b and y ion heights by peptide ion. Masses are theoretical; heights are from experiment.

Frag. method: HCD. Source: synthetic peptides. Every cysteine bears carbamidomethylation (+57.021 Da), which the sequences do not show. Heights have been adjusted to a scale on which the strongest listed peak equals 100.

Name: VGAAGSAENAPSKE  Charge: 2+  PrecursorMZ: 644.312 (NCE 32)
148.060 3 y1
157.097 57 b2
228.134 73 b3
276.155 14 y2
299.171 15 b4
363.187 9 y3
460.240 100 y4
531.277 24 y5
645.320 18 y6
757.348 5 b9
774.363 18 y7
828.385 15 b10
845.400 27 y8
932.432 29 y9
989.453 97 y10
1060.491 54 y11
1131.528 15 y12
1188.549 29 y13

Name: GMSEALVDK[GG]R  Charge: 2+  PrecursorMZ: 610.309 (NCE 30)
175.119 9 y1
189.069 24 b2
276.101 17 b3
372.722 3 y5++
405.144 6 b4
408.240 6 y6++
417.257 68 y2
472.762 2 y7++
476.181 10 b5
516.278 9 y8++
532.284 62 y3
581.798 2 y9++
589.265 9 b6
631.352 100 y4
744.436 94 y5
815.473 96 y6
944.516 27 y7
1031.548 57 y8

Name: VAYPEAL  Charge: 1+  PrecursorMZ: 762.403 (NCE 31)
132.102 5 y1
171.113 7 b2
203.139 5 y2
332.182 5 y3
334.176 4 b3
429.234 100 y4
431.229 2 b4
560.271 2 b5
592.298 17 y5
631.309 4 b6

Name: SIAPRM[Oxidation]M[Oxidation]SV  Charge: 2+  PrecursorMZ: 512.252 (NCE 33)
118.086 3 y1
201.123 100 b2
205.118 7 y2
272.160 14 b3
376.675 22 y6++
412.194 18 y7++
525.314 1 b5
655.290 5 y5
672.350 1 b6
752.343 68 y6
819.385 2 b7
823.380 68 y7
906.417 2 b8

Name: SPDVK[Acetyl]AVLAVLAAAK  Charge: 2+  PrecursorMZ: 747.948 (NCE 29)
185.092 12 b2
218.150 8 y2
289.187 9 y3
300.119 77 b3
360.224 11 y4
399.187 41 b4
473.308 14 y5
569.293 37 b5
640.330 25 b6
643.414 10 y7
704.432 25 y14++
739.398 25 b7
756.498 40 y8
855.566 63 y9
926.603 99 y10
1096.709 100 y11
1310.804 12 y13

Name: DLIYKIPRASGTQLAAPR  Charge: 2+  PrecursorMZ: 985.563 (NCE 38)
175.119 72 y1
229.118 100 b2
272.172 32 y2
342.202 80 b3
343.209 20 y3
414.246 12 y4
505.266 16 b4
612.844 24 y12++
658.372 8 b12++
669.386 12 y13++
746.445 32 b6
813.458 8 y8
814.965 12 y15++
900.490 12 y9
928.049 88 y17++
971.527 20 y10
1315.737 12 b12

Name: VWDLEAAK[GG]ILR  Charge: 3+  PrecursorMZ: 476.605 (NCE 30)
175.119 55 y1
286.155 33 b2
288.203 75 y2
322.216 11 y4++
357.735 19 y5++
393.253 14 y6++
401.182 27 b3
401.287 61 y3
571.830 17 y9++
643.309 9 b5
643.425 55 y4
664.870 21 y10++
714.346 6 b6
714.462 65 y5
785.499 100 y6
914.542 81 y7
1027.626 22 y8
1142.653 15 y9

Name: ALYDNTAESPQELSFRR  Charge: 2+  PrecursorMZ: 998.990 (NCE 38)
175.119 67 y1
185.128 30 b2
331.220 3 y2
348.192 8 b3
463.219 7 b4
516.783 19 y8++
560.299 49 y9++
565.320 7 y4
577.262 2 b5
624.820 7 y10++
660.339 11 y11++
678.309 6 b6
710.863 11 y12++
767.884 100 y13++
807.447 2 y6
825.398 10 y14++
906.929 14 y15++
963.471 19 y16++
1032.558 14 y8
1119.591 11 y9
1248.633 6 y10
1319.670 4 y11

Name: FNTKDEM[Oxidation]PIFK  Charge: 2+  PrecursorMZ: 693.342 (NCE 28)
147.113 33 y1
262.119 78 b2
294.181 96 y2
326.180 2 y5++
363.166 28 b3
407.265 4 y3
441.687 10 b7++
490.213 6 b8++
491.261 7 b4
504.318 57 y4
512.263 17 y8++
546.755 10 b9++
562.786 85 y9++
606.288 23 b5
619.808 56 y10++
651.353 19 y5
735.331 15 b6
780.396 26 y6
882.366 40 b7
895.423 100 y7
1023.518 42 y8
1092.503 26 b9
1124.566 38 y9
1239.571 12 b10

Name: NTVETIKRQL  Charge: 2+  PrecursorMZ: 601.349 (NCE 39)
132.102 2 y1
216.098 79 b2
260.160 2 y2
315.166 12 b3
329.224 2 y5++
379.748 11 y6++
416.262 27 y3
444.209 3 b4
444.269 12 y7++
493.803 11 y8++
535.801 2 b9++
544.357 46 y4
657.441 29 y5
758.488 72 y6
887.531 100 y7
942.537 2 b8
986.599 48 y8
1087.647 2 y9

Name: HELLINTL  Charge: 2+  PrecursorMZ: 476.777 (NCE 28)
132.102 23 y1
233.150 37 y2
267.109 21 b2
303.684 4 b5++
347.193 2 y3
360.706 3 b6++
380.193 24 b3
411.229 11 b7++
493.277 100 b4
606.361 68 b5
720.404 62 b6
821.452 15 b7